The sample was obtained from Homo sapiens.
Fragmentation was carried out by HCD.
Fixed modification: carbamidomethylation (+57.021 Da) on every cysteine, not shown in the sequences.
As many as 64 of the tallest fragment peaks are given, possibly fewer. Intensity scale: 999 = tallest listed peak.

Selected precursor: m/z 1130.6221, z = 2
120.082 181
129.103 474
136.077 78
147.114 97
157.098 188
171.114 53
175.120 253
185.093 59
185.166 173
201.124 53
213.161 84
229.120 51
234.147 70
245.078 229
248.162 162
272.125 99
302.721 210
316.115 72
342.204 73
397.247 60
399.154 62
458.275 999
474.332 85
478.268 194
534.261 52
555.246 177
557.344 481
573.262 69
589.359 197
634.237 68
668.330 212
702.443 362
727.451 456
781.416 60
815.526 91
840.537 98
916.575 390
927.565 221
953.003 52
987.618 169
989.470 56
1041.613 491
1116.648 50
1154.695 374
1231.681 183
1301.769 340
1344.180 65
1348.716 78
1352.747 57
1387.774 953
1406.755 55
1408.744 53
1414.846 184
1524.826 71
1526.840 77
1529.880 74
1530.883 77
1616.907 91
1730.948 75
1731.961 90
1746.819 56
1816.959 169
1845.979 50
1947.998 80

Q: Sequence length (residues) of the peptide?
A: A total of 21 residues.

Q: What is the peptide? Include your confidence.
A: VLTTDNSDLFINSIGIVPSVR, probability 99%

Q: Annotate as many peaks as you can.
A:
| m/z | ion |
|---|---|
| 175.120 | y1 |
| 458.275 | y4 |
| 557.344 | y5 |
| 727.451 | y7 |
| 840.537 | y8 |
| 927.565 | y9 |
| 1041.613 | y10 |
| 1154.695 | y11 |
| 1301.769 | y12 |
| 1414.846 | y13 |
| 1529.880 | y14 |
| 1616.907 | y15 |
| 1730.948 | y16 |
| 1845.979 | y17 |
| 213.161 | b2 |
| 397.247 | b4-H2O |
| 185.166 | a2 |
| 157.098 | int PS-CO |
| 171.114 | int IG |
| 185.093 | int PS |
| 201.124 | int SI |
| 229.120 | int DL |
| 120.082 | F immonium |
| 1530.883 | y14 13C |
| 1731.961 | y16 13C |